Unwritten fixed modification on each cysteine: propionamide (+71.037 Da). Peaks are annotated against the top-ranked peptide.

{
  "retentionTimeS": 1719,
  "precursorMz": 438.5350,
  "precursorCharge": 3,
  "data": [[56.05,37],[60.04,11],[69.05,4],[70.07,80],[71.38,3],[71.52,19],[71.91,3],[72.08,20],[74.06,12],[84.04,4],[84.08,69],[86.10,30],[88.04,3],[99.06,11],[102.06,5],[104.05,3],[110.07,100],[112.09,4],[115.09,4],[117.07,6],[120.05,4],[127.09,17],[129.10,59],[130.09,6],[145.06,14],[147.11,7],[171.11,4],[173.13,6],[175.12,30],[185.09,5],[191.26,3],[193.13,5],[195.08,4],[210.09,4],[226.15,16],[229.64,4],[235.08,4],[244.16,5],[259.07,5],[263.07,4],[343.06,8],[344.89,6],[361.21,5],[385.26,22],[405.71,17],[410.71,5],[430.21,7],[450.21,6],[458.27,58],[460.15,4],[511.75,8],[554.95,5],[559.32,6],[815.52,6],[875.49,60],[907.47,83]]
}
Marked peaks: y1 = 175.12, y4 = 458.27, y4^2+ = 229.64, y8^2+ = 405.71, y9 = 907.47, y10^2+ = 511.75, b2 = 145.06, a2 = 117.07, internal PS = 185.09, internal SM[+15.9949] = 235.08, internal M[+15.9949]D = 263.07, internal PSGAH = 450.21, imm. S = 60.04, imm. P = 70.07, imm. V = 72.08, imm. D = 88.04, imm. M = 104.05, imm. H = 110.07, imm. R-17 = 112.09
ID: GSM[+15.9949]DPSGAHPSVR
ID confidence: very strong
Other possibilities: nothing close
Modified residues: oxidation on M3
Chemical formula: C52H84N18O20S
Calculated mass: 1312.5830 Da
Precursor mass error: +0.1 ppm
Share of listed intensity explained: 49%
Bond coverage: 6 of 12
Protein: KH domain-containing, RNA-binding, signal transduction-associated protein 1 (KHDRBS1, Q07666)
Location: 19-31
Protein's organism: Homo sapiens
Specificity: one end was not made by the enzyme

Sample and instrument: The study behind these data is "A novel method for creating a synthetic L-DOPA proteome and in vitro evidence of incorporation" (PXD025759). In terms of species, the sample is from Homo sapiens. The sample: strain: SH-SY5Y; material: cell lysate tryptic digest (pooled, untreated cells); treatment: tyrosinase conversion; dose: tyrosinase:peptide 1:1. Digest: trypsin. MS/MS acquired on Q Exactive.